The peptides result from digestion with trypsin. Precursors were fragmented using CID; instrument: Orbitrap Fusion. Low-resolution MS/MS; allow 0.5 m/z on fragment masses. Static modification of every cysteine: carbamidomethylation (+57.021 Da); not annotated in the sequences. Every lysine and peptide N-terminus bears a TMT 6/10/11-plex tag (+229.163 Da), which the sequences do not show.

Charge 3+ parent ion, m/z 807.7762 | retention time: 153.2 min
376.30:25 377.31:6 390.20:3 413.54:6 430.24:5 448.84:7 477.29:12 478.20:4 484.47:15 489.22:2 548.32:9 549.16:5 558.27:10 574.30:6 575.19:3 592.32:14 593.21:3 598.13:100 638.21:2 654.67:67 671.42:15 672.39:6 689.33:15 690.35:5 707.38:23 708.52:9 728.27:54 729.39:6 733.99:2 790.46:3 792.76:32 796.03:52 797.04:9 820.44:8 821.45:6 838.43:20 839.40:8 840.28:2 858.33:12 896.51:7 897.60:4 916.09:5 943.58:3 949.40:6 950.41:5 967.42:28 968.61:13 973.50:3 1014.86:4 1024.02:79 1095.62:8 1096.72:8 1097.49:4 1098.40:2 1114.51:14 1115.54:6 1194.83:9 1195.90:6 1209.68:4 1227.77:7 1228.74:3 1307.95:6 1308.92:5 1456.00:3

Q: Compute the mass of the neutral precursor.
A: Taking the proton mass 1.00728 off the m/z and then multiplying by 3 gives 2420.307 Da.

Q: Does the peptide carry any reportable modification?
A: None to report.

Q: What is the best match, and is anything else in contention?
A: SIQLGPAAQVLFEMDDTK 99%

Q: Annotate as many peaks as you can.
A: y1 +K = 376.30, y2 +T = 477.29, y3 +D = 592.32, y4 +D = 707.38, y5 +M = 838.43, y6 +E = 967.42, y7 +F = 1114.51, b2 +SI = 430.24, b3 +Q = 558.27, b4 +L = 671.42, b7 +GPA = 896.51, b9 +AQ = 1095.62, b9++ = 548.32, b10 +V = 1194.83, b10++ = 598.13, b11++ +L = 654.67, b13++ +FE = 792.76, b14++ +M = 858.33, b17++ +DDT = 1024.02, y3-H2O = 574.30, y4-H2O = 689.33, y5-H2O = 820.44, y6-H2O = 949.40, y8-H2O = 1209.68, b8++ or y6++ = 484.47, y10++ or b12++ = 728.27, y1 13C = 377.31, y2 13C = 478.20, y3 13C = 593.21, b4 13C = 672.39, y4 13C = 708.52, y5 13C = 839.40, b7 13C = 897.60, y6 13C = 968.61, y7 13C = 1115.54, b10 13C = 1195.90

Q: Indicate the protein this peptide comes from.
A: PH domain-containing protein (PAPYR_4931, A0ABQ8UIS6), residues 75 to 92.

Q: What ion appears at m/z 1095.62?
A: mz=1095.62; ion=b9; description=the first 9 residues (SIQLGPAAQ), charge 1+

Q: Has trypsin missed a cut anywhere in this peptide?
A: None were missed.

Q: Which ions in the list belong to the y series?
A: y1, y2, y3, y4, y5, y6 and y7.